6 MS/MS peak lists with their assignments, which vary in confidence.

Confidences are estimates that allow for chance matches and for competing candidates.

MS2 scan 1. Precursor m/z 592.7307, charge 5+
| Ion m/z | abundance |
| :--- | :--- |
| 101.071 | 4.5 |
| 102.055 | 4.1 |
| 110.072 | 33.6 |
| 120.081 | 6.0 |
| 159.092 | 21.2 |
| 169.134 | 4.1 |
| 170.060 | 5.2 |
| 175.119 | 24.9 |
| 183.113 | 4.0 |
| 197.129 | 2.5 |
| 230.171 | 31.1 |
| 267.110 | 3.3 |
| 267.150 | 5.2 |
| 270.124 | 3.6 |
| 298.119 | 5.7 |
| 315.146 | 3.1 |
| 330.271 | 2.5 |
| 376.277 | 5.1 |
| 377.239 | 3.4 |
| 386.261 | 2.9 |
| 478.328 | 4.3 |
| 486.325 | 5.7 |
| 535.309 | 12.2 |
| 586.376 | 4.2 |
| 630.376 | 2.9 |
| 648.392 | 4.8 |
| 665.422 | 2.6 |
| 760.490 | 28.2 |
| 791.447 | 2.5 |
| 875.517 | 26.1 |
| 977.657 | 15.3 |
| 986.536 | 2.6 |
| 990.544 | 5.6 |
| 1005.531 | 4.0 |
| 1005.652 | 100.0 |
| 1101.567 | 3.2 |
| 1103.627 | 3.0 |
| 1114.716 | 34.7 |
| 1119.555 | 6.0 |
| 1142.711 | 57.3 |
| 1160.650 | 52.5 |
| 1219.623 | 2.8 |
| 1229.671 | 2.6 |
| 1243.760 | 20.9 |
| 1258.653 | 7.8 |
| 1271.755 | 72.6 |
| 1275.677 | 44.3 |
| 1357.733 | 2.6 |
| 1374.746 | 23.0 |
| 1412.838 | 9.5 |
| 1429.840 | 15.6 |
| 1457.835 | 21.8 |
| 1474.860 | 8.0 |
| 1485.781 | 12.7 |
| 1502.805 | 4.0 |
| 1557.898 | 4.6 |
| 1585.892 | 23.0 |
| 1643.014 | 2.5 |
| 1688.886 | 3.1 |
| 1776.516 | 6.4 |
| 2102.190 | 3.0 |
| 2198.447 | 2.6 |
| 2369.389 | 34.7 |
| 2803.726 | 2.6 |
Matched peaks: y1 at 175.119; y4 at 760.490; y5 at 875.517; y6 at 990.544; y7 at 1103.627; y8 at 1160.650; y9 at 1275.677; y10 at 1374.746; y11 at 1502.805; y12 at 1688.886; b1 at 377.239; b3 at 535.309; b4 at 648.392; b5 at 1005.652; b6 at 1142.711; b7 at 1271.755; b8 at 1457.835; b9 at 1585.892; y9-NH3 at 1258.653; y11-NH3 at 1485.781; a5 at 977.657; a6 at 1114.716; a7 at 1243.760; a8 at 1429.840; a9 at 1557.898; HE internal at 267.110; WQ internal at 315.146; DIK(+229.16) internal at 586.376; imm Q at 101.071; imm E at 102.055; imm H at 110.072; imm F at 120.081; imm W at 159.092; whole tag at 230.171
Proposed sequence: (+229.16)-FTGIK(+229.16)HEWQVN(+0.98)GLDDIK(+229.16)DR (0.99)
Monoisotopic mass: 2958.6172 Da | Intensity explained: 83% | Cleavages seen: 15 of 18 | Measured neutral mass: 2958.617 Da

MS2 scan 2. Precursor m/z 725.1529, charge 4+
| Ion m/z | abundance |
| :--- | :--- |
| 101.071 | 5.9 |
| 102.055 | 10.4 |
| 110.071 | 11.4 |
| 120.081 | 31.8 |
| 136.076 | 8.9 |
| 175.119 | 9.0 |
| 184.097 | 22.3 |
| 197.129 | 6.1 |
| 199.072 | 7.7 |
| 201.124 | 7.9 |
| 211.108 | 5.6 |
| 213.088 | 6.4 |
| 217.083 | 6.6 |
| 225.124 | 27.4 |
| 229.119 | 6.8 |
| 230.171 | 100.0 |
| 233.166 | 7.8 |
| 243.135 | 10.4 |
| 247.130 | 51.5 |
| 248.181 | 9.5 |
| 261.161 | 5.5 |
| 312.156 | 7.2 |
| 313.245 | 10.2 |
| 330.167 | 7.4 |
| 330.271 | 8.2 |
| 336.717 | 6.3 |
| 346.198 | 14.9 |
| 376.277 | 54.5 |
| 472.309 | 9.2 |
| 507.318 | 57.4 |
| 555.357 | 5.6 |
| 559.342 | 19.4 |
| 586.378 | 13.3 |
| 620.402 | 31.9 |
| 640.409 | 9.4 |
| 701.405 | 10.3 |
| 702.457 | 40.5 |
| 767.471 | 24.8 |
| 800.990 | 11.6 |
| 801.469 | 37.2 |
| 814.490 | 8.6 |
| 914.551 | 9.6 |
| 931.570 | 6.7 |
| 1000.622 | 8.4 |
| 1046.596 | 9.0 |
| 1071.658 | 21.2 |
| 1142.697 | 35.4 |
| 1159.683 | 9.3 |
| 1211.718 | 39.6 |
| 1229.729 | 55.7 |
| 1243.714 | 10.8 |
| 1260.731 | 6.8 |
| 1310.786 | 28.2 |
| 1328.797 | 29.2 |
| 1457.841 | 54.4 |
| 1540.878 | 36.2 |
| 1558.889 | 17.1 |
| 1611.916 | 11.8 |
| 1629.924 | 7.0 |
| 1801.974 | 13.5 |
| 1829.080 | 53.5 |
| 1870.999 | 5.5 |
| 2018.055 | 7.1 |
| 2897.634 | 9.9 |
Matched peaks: y1 at 376.277; y2 at 507.318; y3 at 620.402; y4 at 767.471; b2 at 702.457; b5 at 1000.622; b6 at 1071.658; b7 at 1142.697; b8 at 1229.729; b9 at 1328.797; b10 at 1457.841; b11 at 1558.889; b12 at 1629.924; b14 at 1801.974; b16 at 2018.055; b8-H2O at 1211.718; b9-H2O at 1310.786; b11-H2O at 1540.878; b12-H2O at 1611.916; b15-H2O at 1870.999; SE-H2O internal at 199.072; VE-CO internal at 201.124; VE-H2O internal at 211.108; SE internal at 217.083; EL-H2O internal at 225.124; VE internal at 229.119; LF-CO internal at 233.166; EL internal at 243.135; LF internal at 261.161; VET-H2O internal at 312.156; VET internal at 330.167; imm Q at 101.071; imm E at 102.055; imm F at 120.081; whole tag at 230.171
Proposed sequence: (+229.16)-K(+229.16)N(+0.98)GQLAASVETAGDSELFLMK(+229.16) (0.98)
Monoisotopic mass: 2896.5824 Da | Intensity explained: 67% | Cleavages seen: 15 of 20 | Measured neutral mass: 2896.582 Da

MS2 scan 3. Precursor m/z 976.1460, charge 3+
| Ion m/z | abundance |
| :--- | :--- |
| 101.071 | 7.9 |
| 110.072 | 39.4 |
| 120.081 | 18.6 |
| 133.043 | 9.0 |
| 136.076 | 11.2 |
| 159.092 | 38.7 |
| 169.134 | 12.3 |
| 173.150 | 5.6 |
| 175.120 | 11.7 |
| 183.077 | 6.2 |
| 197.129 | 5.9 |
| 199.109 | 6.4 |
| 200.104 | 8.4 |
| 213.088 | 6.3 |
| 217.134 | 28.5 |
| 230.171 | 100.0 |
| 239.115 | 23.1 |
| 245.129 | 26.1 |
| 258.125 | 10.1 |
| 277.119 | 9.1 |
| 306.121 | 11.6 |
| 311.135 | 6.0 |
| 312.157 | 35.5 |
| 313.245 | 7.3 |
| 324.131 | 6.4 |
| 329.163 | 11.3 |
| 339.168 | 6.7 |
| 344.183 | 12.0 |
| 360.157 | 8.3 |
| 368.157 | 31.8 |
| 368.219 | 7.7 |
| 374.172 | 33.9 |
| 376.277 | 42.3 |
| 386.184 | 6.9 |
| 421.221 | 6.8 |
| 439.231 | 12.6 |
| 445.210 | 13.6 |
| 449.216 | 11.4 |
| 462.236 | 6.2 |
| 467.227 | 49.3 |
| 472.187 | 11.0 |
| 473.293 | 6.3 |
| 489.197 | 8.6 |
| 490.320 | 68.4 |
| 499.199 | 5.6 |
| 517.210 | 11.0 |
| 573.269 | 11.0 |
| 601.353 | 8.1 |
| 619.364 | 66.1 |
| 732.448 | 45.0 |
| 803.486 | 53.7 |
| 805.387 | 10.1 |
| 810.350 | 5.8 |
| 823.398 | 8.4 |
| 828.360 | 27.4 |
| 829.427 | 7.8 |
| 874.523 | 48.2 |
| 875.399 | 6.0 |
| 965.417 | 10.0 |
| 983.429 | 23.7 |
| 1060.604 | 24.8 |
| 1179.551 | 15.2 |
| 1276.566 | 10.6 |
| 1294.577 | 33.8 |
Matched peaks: y1 at 376.277; y2 at 490.320; y3 at 619.364; y4 at 732.448; y5 at 803.486; y6 at 874.523; y7 at 1060.604; b2 at 239.115; b3 at 368.157; b4 at 467.227; b8 at 823.398; b9 at 983.429; b11 at 1179.551; b12 at 1294.577; y2-NH3 at 473.293; y3-H2O at 601.353; b4-H2O at 449.216; b8-H2O at 805.387; b9-H2O at 965.417; b12-H2O at 1276.566; a4 at 439.231; VP-CO internal at 169.134; VP internal at 197.129; PT internal at 199.109; AQ internal at 200.104; DP internal at 213.088; PF-CO internal at 217.134; PF internal at 245.129; WA internal at 258.125; FE internal at 277.119; PVD internal at 312.157; WAA internal at 329.163; DPF internal at 360.157; PFE internal at 374.172; AQW internal at 386.184; PFEA internal at 445.210; C(+57.02)PVD internal at 472.187; DPFE internal at 489.197; PTGTC(+57.02) internal at 517.210; PFEAQ internal at 573.269; imm Q at 101.071; imm H at 110.072; imm F at 120.081; imm C(cam) at 133.043; imm W at 159.092; whole tag at 230.171
Proposed sequence: HTEVPTGTC(+57.02)PVDPFEAQWAALENK(+229.16) (0.99)
Monoisotopic mass: 2925.4170 Da | Intensity explained: 87% | Cleavages seen: 14 of 23 | Measured neutral mass: 2925.416 Da

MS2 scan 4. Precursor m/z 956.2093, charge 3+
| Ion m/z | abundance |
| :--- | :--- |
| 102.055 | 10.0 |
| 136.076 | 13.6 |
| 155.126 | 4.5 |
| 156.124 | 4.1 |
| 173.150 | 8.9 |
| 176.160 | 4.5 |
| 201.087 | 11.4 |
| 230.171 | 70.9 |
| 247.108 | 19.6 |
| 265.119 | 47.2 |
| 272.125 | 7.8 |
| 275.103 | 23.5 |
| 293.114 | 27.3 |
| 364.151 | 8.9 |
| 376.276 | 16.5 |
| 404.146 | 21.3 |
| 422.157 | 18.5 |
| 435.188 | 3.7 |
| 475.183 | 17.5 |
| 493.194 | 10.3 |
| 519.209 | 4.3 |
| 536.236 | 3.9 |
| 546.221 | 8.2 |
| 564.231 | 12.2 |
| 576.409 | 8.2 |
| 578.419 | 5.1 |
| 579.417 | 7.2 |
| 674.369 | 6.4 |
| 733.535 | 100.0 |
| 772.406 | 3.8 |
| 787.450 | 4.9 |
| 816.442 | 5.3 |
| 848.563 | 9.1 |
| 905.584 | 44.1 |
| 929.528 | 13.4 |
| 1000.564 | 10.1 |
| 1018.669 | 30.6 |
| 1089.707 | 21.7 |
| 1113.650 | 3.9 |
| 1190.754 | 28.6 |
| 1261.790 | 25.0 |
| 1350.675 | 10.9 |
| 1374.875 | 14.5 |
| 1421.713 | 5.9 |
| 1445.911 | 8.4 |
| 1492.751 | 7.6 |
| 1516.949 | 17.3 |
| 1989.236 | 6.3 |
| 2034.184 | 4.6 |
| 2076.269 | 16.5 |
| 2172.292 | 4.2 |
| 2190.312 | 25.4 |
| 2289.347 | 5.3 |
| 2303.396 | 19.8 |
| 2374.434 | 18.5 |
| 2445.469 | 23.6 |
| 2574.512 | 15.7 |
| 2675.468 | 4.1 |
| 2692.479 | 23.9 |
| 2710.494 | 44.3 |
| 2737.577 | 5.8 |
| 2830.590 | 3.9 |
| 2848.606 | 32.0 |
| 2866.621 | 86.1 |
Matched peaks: y1 at 376.276; y2 at 733.535; y3 at 848.563; y4 at 905.584; y5 at 1018.669; y6 at 1089.707; y7 at 1190.754; y8 at 1261.790; y9 at 1374.875; y10 at 1445.911; y11 at 1516.949; y13 at 1989.236; y14 at 2076.269; y15 at 2190.312; y16 at 2303.396; y17 at 2374.434; y18 at 2445.469; y19 at 2574.512; y20 at 2737.577; b2 at 293.114; b3 at 422.157; b4 at 493.194; b5 at 564.231; b10 at 1350.675; b11 at 1421.713; b12 at 1492.751; y15-H2O at 2172.292; b2-H2O at 275.103; b3-H2O at 404.146; b4-H2O at 475.183; b5-H2O at 546.221; a1 at 102.055; a2 at 265.119; a5 at 536.236; prec at 2866.621; EA internal at 201.087; EAA internal at 272.125; YEA internal at 364.151; YEAA internal at 435.188; NSK(+229.16)D internal at 674.369; imm Y at 136.076; whole tag at 230.171
Proposed sequence: EYEAALNSK(+229.16)DAALATALGDK(+229.16)K(+229.16) (0.99)
Monoisotopic mass: 2865.6056 Da | Intensity explained: 80% | Cleavages seen: 19 of 20 | Measured neutral mass: 2865.606 Da

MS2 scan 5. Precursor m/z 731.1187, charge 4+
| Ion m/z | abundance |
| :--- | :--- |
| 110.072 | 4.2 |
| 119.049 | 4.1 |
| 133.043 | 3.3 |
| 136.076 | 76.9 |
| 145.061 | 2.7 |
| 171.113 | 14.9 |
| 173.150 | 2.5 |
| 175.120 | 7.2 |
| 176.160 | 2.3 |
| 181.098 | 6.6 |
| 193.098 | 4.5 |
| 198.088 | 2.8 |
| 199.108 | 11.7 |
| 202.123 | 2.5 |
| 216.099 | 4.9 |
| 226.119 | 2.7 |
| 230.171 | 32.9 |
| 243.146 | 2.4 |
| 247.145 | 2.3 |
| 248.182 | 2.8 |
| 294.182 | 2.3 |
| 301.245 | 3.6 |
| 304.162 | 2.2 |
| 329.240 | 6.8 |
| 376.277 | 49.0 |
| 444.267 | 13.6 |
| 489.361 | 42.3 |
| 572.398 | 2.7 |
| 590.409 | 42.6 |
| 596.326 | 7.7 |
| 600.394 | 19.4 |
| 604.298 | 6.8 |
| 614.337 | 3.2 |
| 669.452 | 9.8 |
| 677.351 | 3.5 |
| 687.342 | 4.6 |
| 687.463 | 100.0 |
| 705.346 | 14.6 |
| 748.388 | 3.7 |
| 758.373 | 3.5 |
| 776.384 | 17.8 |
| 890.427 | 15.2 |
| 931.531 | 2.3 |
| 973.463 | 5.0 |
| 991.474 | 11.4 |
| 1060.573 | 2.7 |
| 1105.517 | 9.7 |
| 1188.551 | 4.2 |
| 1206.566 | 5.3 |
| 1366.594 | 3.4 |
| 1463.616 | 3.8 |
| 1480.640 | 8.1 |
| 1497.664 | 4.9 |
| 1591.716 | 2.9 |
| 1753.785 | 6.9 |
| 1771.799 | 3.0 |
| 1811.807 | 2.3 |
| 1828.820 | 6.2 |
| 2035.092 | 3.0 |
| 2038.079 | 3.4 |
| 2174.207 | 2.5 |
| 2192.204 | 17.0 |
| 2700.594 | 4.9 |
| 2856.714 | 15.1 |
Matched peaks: y1 at 376.277; y2 at 489.361; y3 at 590.409; y4 at 687.463; b13 at 1771.799; b14 at 1828.820; y3-H2O at 572.398; y4-H2O at 669.452; b12-NH3 at 1591.716; b13-H2O at 1753.785; b14-NH3 at 1811.807; SG internal at 145.061; PT-CO internal at 171.113; PT-H2O internal at 181.098; NT-H2O internal at 198.088; PT internal at 199.108; NT internal at 216.099; imm C(cam) at 133.043; imm Y at 136.076; whole tag at 230.171
Proposed sequence: VDC(+57.02)TANTNTC(+57.02)NK(+229.16)YGVSGYPTLK(+229.16) (0.90)
Monoisotopic mass: 2920.4465 Da | Intensity explained: 61% | Cleavages seen: 6 of 21 | Measured neutral mass: 2920.446 Da

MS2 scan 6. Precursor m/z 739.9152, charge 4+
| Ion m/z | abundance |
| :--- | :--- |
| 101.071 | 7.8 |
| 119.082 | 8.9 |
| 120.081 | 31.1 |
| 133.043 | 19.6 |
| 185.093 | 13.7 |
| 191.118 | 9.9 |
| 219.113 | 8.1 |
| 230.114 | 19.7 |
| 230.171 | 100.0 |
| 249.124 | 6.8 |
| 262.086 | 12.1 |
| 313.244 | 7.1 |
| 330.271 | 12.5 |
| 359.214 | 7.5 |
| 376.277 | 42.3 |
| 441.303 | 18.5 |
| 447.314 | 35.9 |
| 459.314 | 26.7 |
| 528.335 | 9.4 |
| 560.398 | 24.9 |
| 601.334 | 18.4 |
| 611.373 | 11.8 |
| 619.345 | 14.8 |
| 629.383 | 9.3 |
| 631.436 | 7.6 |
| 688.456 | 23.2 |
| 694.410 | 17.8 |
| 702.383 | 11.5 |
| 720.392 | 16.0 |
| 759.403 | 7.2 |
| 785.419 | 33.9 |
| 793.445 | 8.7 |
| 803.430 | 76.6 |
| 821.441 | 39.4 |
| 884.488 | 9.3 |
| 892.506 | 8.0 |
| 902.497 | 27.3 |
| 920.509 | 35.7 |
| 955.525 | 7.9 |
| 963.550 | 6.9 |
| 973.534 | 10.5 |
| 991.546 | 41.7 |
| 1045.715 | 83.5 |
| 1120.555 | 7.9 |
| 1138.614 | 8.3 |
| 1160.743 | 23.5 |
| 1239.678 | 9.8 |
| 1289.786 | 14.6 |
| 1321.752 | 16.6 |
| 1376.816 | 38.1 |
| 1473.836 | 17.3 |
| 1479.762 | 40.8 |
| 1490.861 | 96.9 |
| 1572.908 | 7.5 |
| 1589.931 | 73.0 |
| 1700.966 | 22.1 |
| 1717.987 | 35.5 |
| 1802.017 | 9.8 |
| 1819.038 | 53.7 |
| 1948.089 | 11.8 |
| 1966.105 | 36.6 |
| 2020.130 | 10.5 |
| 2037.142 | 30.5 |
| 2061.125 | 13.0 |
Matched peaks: y1 at 376.277; y2 at 447.314; y3 at 560.398; y4 at 631.436; y5 at 688.456; y6 at 1045.715; y7 at 1160.743; y8 at 1289.786; y9 at 1376.816; y10 at 1490.861; y11 at 1589.931; y12 at 1717.987; y13 at 1819.038; y14 at 1966.105; y15 at 2037.142; b2 at 459.314; b3 at 619.345; b4 at 720.392; b5 at 821.441; b6 at 920.509; b7 at 991.546; b8 at 1138.614; y10-NH3 at 1473.836; y11-NH3 at 1572.908; y12-NH3 at 1700.966; y13-NH3 at 1802.017; y14-H2O at 1948.089; y15-NH3 at 2020.130; b2-H2O at 441.303; b3-H2O at 601.334; b4-H2O at 702.383; b5-H2O at 803.430; b6-H2O at 902.497; b7-H2O at 973.534; a1 at 330.271; a5 at 793.445; a7 at 963.550; AF-CO internal at 191.118; AF internal at 219.113; TQ internal at 230.114; FT internal at 249.124; TC(+57.02) internal at 262.086; imm Q at 101.071; imm F at 120.081; imm C(cam) at 133.043; whole tag at 230.171
Proposed sequence: (+229.16)-KTC(+57.02)TTVAFTQVNSEDK(+229.16)GALAK(+229.16) (0.75) / K(+229.16)TC(+57.02)TTVAFTQVNSEDK(+229.16)GALAK(+229.16) (0.20)
Measured neutral mass: 2955.632 Da

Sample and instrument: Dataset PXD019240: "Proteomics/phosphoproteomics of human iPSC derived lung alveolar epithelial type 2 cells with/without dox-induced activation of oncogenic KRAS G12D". The biological material was derived from Homo sapiens. Human iPSC-derived alveolar epithelial type 2 cells (iAEC2s) engineered with a doxycycline-inducible oncogenic KRAS G12D cassette were used to model the earliest events of lung adenocarcinoma initiation. Dox-exposed and vehicle-exposed cells were compared by TMT-labelled deep proteomics and phosphoproteomics; all eight samples were pooled in one TMT set, so every run holds both conditions. Cleavage enzyme: trypsin. These spectra were measured on Q Exactive HF-X. The peak lists were processed by MaxQuant, which moves fragments of known charge to their 1+ m/z.